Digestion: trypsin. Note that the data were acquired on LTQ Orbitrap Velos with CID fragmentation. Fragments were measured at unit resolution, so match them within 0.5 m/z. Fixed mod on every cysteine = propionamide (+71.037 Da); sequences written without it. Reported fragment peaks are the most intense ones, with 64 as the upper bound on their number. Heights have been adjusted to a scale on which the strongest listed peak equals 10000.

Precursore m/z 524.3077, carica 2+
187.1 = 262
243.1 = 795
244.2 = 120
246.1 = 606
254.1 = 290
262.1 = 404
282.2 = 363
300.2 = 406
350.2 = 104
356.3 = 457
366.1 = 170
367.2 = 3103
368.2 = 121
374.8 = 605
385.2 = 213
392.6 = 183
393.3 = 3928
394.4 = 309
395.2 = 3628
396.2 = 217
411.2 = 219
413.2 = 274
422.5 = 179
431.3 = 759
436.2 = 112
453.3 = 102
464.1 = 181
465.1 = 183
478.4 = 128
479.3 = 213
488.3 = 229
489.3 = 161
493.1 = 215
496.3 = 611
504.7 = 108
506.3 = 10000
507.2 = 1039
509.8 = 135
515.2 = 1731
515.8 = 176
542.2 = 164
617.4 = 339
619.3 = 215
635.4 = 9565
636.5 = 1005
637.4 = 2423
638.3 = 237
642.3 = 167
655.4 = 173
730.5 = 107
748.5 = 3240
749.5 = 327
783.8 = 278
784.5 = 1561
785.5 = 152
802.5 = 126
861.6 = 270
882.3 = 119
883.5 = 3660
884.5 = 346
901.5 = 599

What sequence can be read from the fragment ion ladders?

The 2+ precursor at m/z 524.3077 corresponds to a neutral mass of 1046.601 Da.

y ions in order from the C-terminus, measured from water plus a proton (19.018):
y2 246.1: +227.1 = a gap that may be A + R, or K/Q + V, or L/I + N (this step gives no order)
y3 393.3: +147.2 = F
y4 506.3: +113.0 = L/I
y5 635.4: +129.1 = E
y6 748.5: +113.1 = L/I
y7 861.6: +113.1 = L/I
How far from the last y ion to MH+? 186.0 = a gap that may be W, or A + D, or E + G, or S + V (this step gives no order)

From the N-terminus, the b series, with one proton (1.007) as its origin:
b 187.1: +186.1 = a gap that may be W, or A + D, or E + G, or S + V (this step gives no order)
b 300.2: +113.1 = L/I
b 413.2: +113.0 = L/I
b 901.5: +488.3 = residues not identified by this step
The gap from the last b ion to the whole peptide (MH+, less water) is 128.1, which corresponds to K/Q

From b 901.5, y 246.1 and the neutral mass: 99.0 = V

From these steps alone: [186.1 Da]LLELFV(K/Q). L is written for L/I.

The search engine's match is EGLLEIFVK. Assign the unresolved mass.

EG weighs 186.064, for the gap of 186.1.
Peptide mass: 1046.601 Da (calculated).

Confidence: 0.99
Identified fragments:
ion	m/z
b2	187.1
y2	246.1
b3-H2O	282.2
b3	300.2
y6^2	374.8
a4	385.2
y3	393.3
y3 M+1	394.4
b4-H2O	395.2
b4-H2O M+1	396.2
b4	413.2
y7^2	431.3
y4	506.3
y4 M+1	507.2
precursor-H2O^2	515.2
y5-H2O	617.4
y5	635.4
y5 M+1	636.5
b6-H2O	637.4
b6-H2O M+1	638.3
y6	748.5
y6 M+1	749.5
b7-H2O	784.5
b7-H2O M+1	785.5
y7	861.6
b8-H2O	883.5
b8-H2O M+1	884.5
b8	901.5